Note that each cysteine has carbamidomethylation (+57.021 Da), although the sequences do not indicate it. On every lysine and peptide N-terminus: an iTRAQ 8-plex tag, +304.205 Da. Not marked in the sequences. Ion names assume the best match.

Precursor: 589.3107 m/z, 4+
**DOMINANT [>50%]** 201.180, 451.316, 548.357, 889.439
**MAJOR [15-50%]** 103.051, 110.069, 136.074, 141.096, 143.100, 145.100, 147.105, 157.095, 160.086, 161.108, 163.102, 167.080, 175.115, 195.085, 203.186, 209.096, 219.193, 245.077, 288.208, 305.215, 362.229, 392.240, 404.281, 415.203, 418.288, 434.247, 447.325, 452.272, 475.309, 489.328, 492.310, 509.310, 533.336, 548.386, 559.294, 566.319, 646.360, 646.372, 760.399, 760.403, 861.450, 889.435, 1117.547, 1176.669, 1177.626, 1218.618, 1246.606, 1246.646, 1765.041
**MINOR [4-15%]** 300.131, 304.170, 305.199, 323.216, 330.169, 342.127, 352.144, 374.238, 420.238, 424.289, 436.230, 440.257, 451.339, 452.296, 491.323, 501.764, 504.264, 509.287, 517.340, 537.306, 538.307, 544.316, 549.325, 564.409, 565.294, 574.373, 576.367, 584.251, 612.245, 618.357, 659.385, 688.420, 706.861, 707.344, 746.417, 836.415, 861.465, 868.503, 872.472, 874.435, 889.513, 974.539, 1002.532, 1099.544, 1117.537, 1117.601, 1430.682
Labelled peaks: y1 +K 451.316 | b2 +FG 509.310 | b3 +H 646.360 | b4 +N 760.403 | b5 +E 889.439 | b6 +I 1002.532 | b6^2 501.764 | b7 +D 1117.547 | b7^2 559.294 | b8 +E 1246.606 | b10 +PS 1430.682 | b5-18^2 436.230 | b7-18 1099.544 | b10-17^2 707.344 | a1 424.289 | a3 618.357 | a5 861.450 | a6 974.539 | int DEP 342.127 | immonium H 110.069 | whole tag 305.215
Call: FGHNEIDEPSFTQPK (confidence 0.99)
Modified residues: only the fixed ones | Formula: C92[13C]14H160N26[15N]2O32 | Monoisotopic mass: 2353.2164 Da | Precursor mass error: -1.1 ppm | Explained intensity: 27% | Cleavages seen: 9 of 14 | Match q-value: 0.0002

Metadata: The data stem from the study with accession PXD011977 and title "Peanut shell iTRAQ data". organism=Arachis hypogaea. Sample details: run type: fraction series; material: shell; extract: high-pH reversed-phase peptide fraction; itraq channels: mixed treatment conditions. Protease used: trypsin. The spectra were recorded on TripleTOF 5600.